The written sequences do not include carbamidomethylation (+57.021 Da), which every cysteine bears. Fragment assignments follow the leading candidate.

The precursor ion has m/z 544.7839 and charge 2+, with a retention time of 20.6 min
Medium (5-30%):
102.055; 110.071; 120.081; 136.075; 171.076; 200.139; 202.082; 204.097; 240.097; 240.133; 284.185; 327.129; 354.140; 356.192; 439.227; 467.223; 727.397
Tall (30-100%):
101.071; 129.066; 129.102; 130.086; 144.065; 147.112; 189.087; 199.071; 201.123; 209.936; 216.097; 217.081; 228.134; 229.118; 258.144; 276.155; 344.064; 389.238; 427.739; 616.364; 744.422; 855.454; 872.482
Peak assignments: y1 147.112, y2 276.155, y3 389.238, y5 616.364, y6 744.422, y7 872.482, b2 217.081, y1-H2O 129.102, y1-NH3 130.086, y2-H2O 258.144, y6-NH3 727.397, y7-NH3 855.454, y7-H2O(2+) 427.739, b2-H2O 199.071, b3-H2O 327.129, a2 189.087, internal NL-CO 200.139, internal NL 228.134, internal QNL 356.192, imm(Q) 101.071, imm(E) 102.055
Proposed sequence: DTQQNLIEK
ID confidence: near certain, 99%
Other contenders: nothing close
Chemical formula: C45H77N13O18
Monoisotopic mass: 1087.5510 Da
Error: +2.1 ppm
Matched intensity: 59%
Cleavages seen: 6 of 8
Protein: DBH-like monooxygenase protein 2 homolog (LOC116291339, A0A6P8HF57)
Location: 109-117
Termini: one end was not made by the enzyme

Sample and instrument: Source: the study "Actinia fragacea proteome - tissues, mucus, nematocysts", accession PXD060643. The sample was sourced from Actinia fragacea. Recorded for this sample: extract: SDT buffer protein extract, trypsin digest. The proteins were cleaved with trypsin. Measured on Q Exactive HF.